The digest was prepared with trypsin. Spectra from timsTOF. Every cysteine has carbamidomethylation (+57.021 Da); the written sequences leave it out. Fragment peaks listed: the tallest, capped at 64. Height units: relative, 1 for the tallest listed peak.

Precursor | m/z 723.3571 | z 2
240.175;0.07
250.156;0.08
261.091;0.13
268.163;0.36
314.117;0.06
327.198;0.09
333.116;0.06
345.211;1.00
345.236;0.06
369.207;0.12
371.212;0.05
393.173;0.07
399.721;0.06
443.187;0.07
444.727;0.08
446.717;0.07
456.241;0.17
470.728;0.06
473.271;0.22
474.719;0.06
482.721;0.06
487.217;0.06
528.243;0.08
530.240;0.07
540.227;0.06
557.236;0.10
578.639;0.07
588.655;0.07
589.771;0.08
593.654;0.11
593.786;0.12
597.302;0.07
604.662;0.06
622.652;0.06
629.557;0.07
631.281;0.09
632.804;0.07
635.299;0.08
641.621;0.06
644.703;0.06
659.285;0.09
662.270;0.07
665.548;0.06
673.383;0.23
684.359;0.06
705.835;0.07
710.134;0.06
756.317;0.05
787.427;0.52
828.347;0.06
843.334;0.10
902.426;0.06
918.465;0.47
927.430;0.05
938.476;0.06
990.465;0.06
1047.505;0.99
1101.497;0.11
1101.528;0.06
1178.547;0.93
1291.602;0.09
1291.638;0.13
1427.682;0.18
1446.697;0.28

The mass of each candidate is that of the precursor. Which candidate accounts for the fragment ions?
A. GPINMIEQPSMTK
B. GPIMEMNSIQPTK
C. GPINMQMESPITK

Option B. Matching the b and y ions to the spectrum gives 4 for A, 13 for B and 4 for C.

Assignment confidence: secure
Explained peaks: 345.211 (y3); 1047.505 (y9); 1178.547 (y10); 787.427 (y7); 918.465 (y8); 268.163 (b3); 673.383 (y6); 473.271 (y4); 456.241 (y4-NH3); 1291.638 (y11); 261.091 (internal-ME); 1101.497 (b10); 843.334 (b8-NH3); 327.198 (y3-H2O); 659.285 (b6); 528.243 (b5); 250.156 (b3-H2O); 589.771 (y10 2+)